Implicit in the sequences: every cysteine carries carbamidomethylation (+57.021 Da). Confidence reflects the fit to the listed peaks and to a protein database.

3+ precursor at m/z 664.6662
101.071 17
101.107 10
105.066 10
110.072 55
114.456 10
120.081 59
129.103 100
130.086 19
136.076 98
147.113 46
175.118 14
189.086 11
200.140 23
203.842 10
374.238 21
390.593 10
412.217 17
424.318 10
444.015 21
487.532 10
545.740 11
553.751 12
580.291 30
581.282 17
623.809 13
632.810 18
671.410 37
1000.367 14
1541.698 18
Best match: KDAQHYFSESQPSINLK
Conf.: probable, 90%
Close rivals: none
Mods: none | Elemental formula: C88H134N24O29 | Precursor mass error: +1.0 ppm | Observed mass: 1990.977 Da | Order not fixed by the main ion series: K1-H5, Y6-E9, S10-Q11, P12-I14, N15-L16
Peaks accounted for: imm Q = 101.071; a_1 = 101.107; imm H = 110.072; imm F = 120.081; y_1-H2O = 129.103; y_1-NH3 = 130.086; imm Y = 136.076; y_1 = 147.113; y_3 = 374.238; PSIN internal = 412.217; b_9(2+) = 553.751; b_5 = 580.291; y_6 = 671.410

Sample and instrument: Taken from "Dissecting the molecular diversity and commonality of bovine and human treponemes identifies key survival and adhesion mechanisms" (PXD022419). Recorded for this sample: material: cell pellet. Digestion was done with trypsin. MS used: Q Exactive.